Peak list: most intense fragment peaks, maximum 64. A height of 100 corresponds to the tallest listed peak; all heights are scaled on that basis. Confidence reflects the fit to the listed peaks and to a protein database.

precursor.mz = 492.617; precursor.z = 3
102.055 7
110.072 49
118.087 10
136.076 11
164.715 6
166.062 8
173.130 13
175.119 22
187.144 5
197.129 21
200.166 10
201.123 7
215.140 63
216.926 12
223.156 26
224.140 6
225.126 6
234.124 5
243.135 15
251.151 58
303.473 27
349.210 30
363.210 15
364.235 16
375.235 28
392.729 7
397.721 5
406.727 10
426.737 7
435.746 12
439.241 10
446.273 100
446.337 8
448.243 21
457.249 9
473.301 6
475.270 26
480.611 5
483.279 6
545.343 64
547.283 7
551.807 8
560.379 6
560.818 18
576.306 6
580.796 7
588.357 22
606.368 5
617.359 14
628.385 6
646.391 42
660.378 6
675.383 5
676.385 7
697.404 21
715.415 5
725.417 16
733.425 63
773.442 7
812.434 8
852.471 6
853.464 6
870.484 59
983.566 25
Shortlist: {"ELLHIHSTVASLR": "99%"}
Chemical formula: C65H110N20O19
Matched intensity: 74%
Backbone bonds with an ion: 10 of 12
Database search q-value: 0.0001
From protein: SD04017p (Dmel\CG1902, Q7K1M4)
Organism: Drosophila melanogaster
Neutral mass: 1474.829 Da
Explained peaks:
175.12,y1 +R
375.24,y3 +SL
446.27,y4 +A
545.34,y5 +V
646.39,y6 +T
733.43,y7 +S
870.48,y8 +H
435.75,y8^2+
983.57,y9 +I
560.82,y10^2+ +H
617.36,y11^2+ +L
243.14,b2 +EL
606.37,b5 +LHI
628.39,y6-H2O
715.42,y7-H2O
852.47,y8-H2O
853.46,y8-NH3
426.74,y8-H2O^2+
483.28,y9-H2O^2+
551.81,y10-H2O^2+
225.13,b2-H2O
475.27,b4-H2O
588.36,b5-H2O
725.42,b6-H2O
363.21,b6-H2O^2+
406.73,b7-H2O^2+
457.25,b8-H2O^2+
102.06,a1
215.14,a2
173.13,TV-CO internal
201.12,TV internal
223.16,LH-CO internal
251.15,LH internal
364.24,LLH internal
110.07,imm(H)

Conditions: The sample analysed here came from Drosophila melanogaster. Recorded for this sample: material: cultured cells; medium: Schneider's Drosophila medium; time: 48 h. Digestion enzyme: trypsin. The peptide ions were fragmented by HCD; the mass spectrometer was Q Exactive HF.